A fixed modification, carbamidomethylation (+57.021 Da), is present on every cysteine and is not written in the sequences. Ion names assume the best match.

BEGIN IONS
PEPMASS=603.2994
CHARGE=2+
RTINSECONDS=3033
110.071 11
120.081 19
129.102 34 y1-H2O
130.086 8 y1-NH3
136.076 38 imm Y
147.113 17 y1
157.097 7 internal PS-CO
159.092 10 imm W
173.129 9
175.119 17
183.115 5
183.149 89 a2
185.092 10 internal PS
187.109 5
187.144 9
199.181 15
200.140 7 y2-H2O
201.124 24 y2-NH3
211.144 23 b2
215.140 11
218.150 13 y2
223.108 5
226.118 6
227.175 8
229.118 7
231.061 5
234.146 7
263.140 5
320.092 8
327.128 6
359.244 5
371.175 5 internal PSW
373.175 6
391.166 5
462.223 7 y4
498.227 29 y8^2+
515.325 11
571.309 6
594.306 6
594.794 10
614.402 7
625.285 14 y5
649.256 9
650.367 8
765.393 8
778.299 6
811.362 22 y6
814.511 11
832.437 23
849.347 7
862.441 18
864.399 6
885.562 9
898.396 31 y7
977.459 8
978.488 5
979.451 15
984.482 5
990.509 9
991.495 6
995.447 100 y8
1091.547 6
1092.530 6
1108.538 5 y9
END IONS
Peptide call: PLPSWYDEAK
Confidence: 98%
Theoretical neutral mass: 1204.5764 Da | Explained intensity: 57% | Cleavages seen: 8 of 9 | Residues whose order the peaks leave open: D7-E8

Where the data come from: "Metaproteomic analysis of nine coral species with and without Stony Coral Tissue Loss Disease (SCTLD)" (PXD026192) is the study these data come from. Sample details: organism: Diploria labyrinthiformis; material: coral nubbin (tissue with skeleton). Peptides were generated by digestion with trypsin. Spectra were acquired on Orbitrap Fusion Lumos.